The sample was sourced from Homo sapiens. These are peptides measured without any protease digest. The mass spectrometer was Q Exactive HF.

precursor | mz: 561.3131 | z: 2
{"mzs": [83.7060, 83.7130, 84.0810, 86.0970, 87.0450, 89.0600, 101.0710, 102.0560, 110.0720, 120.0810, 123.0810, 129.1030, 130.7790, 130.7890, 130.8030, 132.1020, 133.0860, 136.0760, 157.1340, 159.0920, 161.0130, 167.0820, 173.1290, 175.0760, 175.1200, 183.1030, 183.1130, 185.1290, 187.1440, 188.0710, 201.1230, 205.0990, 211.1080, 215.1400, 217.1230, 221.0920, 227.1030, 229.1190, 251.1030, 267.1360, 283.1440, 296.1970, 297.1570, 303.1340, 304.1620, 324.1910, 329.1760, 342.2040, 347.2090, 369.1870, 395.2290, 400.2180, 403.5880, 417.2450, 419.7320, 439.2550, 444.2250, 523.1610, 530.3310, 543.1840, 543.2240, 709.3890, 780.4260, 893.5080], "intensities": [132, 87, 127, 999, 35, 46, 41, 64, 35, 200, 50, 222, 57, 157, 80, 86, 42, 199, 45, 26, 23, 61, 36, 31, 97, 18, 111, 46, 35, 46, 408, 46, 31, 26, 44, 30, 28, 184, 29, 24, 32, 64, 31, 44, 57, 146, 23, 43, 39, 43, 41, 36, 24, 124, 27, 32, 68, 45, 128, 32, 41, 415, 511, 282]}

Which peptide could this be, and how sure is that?
EVLYSLLER
Posterior probability: 99%

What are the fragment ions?
Imm-L/I 86.10
y6 780.43
a2 201.12
y7 893.51
Imm-Y 136.08
b2 229.12
b3-H2O 324.19
y4 530.33
y3 417.25
y1 175.12
a1 102.06
y2 304.16
b3 342.20
y3-NH3 400.22
b2-H2O 211.11
YS internal 251.10

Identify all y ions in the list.
y1, y2, y3, y4, y6 and y7.

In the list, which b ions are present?
b2 and b3.

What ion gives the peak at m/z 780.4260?
The peak at m/z 780.4260 is the ion y6, which here means the last 6 residues (YSLLER), charge 1+.

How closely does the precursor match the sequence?
Since the calculated m/z is 561.3137, the error works out to -1.0 ppm.